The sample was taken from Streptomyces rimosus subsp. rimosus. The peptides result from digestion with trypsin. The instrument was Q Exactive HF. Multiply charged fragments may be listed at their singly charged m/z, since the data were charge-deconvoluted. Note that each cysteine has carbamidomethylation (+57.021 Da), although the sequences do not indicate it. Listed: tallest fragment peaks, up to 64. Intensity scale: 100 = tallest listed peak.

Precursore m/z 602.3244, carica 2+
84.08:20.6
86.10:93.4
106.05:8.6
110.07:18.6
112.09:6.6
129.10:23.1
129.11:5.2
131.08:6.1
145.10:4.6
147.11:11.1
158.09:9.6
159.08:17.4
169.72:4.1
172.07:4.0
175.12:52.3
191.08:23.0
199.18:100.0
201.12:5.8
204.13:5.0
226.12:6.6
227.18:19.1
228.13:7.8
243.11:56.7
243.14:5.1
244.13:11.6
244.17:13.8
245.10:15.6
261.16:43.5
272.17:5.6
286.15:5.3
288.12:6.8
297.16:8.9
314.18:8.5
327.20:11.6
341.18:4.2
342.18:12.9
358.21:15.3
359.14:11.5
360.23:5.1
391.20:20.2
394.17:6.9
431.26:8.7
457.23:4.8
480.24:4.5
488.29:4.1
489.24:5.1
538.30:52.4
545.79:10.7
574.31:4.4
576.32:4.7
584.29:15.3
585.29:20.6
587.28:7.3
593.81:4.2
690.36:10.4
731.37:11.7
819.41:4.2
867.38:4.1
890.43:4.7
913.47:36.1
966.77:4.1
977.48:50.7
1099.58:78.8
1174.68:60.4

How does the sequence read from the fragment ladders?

For the precursor at m/z 602.3244 in charge state 2+, the neutral mass is 1202.634 Da.

The y ladder begins at 19.018 (water plus a proton) and is read from the C-terminus:
y1 147.11: +128.09 = K
y3 391.20: +244.09 = possibly M(+15.99) + P
y5 576.32: +185.12 = possibly G + K
y6 690.36: +114.04 = N
y7 819.41: +129.05 = E
y8 890.43: +71.02 = A
y9 977.48: +87.05 = S
Delta (MH+ - last y): 226.16 = tentatively L/I + L/I

What the steps support is [226.16]SAEN[185.12][244.09]K; they leave the rest open.

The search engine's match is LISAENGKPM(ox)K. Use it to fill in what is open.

Gap 226.16 -> LI (226.168)
Gap 185.12 -> GK (185.116)
Gap 244.09 -> PM(ox) (244.088)
The whole peptide comes to 1202.633 Da, against 1202.634 measured.

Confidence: 99%
Labelled peaks: 199.18 a2, 86.10 L/I immonium, 977.48 y9, 913.47 y9-CH4SO, 129.10 y1-H2O, 84.08 K-NH3 immonium, 391.20 y3, 227.18 b2, 327.20 y3-CH4SO, 147.11 y1, 545.79 y10 2+, 690.36 y6, 288.12 internal SAE, 489.24 y9 2+, 576.32 y5, 890.43 y8, 480.24 y9-H2O 2+, 819.41 y7, 593.81 parent-NH3 2+